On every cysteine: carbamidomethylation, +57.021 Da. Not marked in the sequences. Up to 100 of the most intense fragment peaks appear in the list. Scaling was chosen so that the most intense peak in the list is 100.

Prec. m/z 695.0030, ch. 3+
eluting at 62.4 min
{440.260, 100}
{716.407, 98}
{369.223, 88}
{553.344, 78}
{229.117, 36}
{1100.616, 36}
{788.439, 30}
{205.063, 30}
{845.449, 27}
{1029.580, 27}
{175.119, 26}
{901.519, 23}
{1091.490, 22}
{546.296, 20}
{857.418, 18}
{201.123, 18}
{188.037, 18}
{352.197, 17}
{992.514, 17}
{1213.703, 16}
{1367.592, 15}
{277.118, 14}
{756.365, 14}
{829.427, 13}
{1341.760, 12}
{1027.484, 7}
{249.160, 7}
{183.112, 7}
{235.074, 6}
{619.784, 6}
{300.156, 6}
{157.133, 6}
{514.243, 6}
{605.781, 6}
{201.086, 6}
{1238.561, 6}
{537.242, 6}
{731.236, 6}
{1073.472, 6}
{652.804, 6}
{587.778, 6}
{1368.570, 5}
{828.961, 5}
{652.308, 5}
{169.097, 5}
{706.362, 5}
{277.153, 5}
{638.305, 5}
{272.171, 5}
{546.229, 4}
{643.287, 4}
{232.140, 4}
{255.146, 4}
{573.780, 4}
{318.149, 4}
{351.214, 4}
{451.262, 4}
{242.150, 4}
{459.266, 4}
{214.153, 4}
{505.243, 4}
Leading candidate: GM[Oxidation]LSTHLTSM[Oxidation]FEYLAPPR - 0.99
Molecular formula: C92H143N23O28S2 | Theoretical neutral mass: 2081.9914 Da | Precursor mass error: -2.0 ppm | Matched intensity: 68% | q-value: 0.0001 | Organism: Mus musculus | Measured neutral mass: 2081.987 Da | Stretches of unproven order: G1-M2, S4-H6, S9-M10
Ion assignments: y4 = 440.260, y6 = 716.407, y3 = 369.223, y5 = 553.344, b2 = 205.063, y7 = 845.449, y1 = 175.119, b10 = 1091.490, b8 = 857.418, int. LS = 201.123, y3-NH3 = 352.197, y8 = 992.514, b12 = 1367.592, int. FE = 277.118, b7 = 756.365, a8 = 829.427, b10-CH4SO = 1027.484, int. YL-CO = 249.160, int. LS-H2O = 183.112, int. SM[Oxidation] = 235.074, b11 2+ = 619.784, b11 = 1238.561, b10-H2O 2+ = 537.242, b10-H2O = 1073.472, int. AP = 169.097, int. YL = 277.153, y2 = 272.171, b6 = 643.287, y2-NH3 = 255.146, b3 = 318.149, y3-H2O = 351.214

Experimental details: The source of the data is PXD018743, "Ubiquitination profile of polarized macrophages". In terms of species, the sample is from Mus musculus. Digest: trypsin. The mass spectrometer used was Q Exactive, with HCD as the fragmentation method.